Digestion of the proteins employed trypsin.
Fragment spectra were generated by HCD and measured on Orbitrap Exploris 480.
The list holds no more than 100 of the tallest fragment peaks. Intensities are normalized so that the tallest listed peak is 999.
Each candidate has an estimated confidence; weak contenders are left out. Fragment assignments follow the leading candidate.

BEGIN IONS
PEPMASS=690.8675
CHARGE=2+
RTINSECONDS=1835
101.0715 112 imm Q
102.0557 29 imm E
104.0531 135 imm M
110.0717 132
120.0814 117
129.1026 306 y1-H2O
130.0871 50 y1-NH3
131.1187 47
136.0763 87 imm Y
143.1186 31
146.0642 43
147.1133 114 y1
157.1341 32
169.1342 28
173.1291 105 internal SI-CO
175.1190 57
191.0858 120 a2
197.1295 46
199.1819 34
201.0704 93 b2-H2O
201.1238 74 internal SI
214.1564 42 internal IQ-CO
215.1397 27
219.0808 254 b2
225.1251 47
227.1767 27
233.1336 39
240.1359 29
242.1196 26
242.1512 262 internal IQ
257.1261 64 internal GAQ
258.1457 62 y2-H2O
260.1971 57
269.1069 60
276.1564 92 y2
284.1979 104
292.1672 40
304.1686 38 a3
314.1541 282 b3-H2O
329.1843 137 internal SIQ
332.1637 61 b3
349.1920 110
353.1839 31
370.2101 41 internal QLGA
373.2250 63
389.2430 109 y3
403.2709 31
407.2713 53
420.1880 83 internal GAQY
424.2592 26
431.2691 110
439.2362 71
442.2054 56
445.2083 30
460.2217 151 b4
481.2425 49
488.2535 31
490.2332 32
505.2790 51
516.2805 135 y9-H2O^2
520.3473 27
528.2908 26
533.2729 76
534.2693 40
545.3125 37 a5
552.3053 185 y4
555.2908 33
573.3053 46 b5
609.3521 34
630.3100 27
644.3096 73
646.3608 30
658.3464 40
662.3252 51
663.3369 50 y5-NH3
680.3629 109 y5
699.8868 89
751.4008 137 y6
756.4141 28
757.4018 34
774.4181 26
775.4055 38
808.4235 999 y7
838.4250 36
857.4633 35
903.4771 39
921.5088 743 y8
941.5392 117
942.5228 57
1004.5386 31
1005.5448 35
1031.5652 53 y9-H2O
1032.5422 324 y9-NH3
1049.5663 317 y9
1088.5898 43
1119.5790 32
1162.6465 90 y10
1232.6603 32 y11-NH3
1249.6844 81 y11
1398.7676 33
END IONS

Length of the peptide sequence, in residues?
12 amino acid residues.

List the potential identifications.
#1 MSIQLGAQYLEK | confident

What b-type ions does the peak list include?
b2, b3, b4 and b5.

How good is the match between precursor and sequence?
+6.2 ppm, based on a calculated m/z of 690.8632.

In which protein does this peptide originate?
Alanine dehydrogenase (ald, Q6LX40, Methanococcus maripaludis), residues 140 to 151.

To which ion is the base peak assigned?
That peak, m/z 808.4235, is y7: the last 7 residues (GAQYLEK), charge 1+.